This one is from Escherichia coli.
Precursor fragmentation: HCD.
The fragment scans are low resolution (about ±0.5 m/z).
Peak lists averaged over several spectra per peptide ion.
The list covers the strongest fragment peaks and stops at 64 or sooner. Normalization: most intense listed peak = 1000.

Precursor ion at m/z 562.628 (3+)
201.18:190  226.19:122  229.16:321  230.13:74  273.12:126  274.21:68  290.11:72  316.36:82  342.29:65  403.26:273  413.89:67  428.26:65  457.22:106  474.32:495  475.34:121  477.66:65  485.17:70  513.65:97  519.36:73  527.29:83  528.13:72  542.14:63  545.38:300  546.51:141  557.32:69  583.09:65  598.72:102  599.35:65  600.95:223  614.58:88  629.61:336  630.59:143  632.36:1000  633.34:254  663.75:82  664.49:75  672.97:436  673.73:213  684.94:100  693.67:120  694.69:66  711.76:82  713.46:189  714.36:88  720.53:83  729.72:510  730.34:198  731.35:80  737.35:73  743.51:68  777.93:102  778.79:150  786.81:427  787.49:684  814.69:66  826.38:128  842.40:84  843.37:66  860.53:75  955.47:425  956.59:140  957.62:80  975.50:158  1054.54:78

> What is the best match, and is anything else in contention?
IDLSGPKDEVSAALDR
Probability correct: 99%

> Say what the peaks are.
y2 +DR: 290.11
y3 +L: 403.26
y4 +A: 474.32
y5 +A: 545.38
y6 +S: 632.36
y8 +EV: 860.53
y9 +D: 975.50
y11^2 +PK: 600.95
y12^2 +G: 629.61
y13^2 +S: 672.97
y14^2 +L: 729.72
y15^2 +D: 786.81
b2 +ID: 229.16
b3 +L: 342.29
b8: 826.38
b9 +E: 955.47
b10 +V: 1054.54
y4-17: 457.22
y5-18: 527.29
y7-18: 713.46
y14-18^2: 720.53
y15-18^2: 777.93
a2: 201.18
y2-17 or y5^2: 273.12
y4 isotope: 475.34
y5 isotope: 546.51
y6 isotope: 633.34
b9 isotope: 956.59

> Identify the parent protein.
dCTP deaminase (dcd, P28248), residues 52 to 67.

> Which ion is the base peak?
m/z: 632.36 | Ion: y6 | Description: the last 6 residues (SAALDR), charge 1+

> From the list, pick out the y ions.
y2, y3, y4, y5, y6, y8, y9, y11, y12, y13, y14 and y15.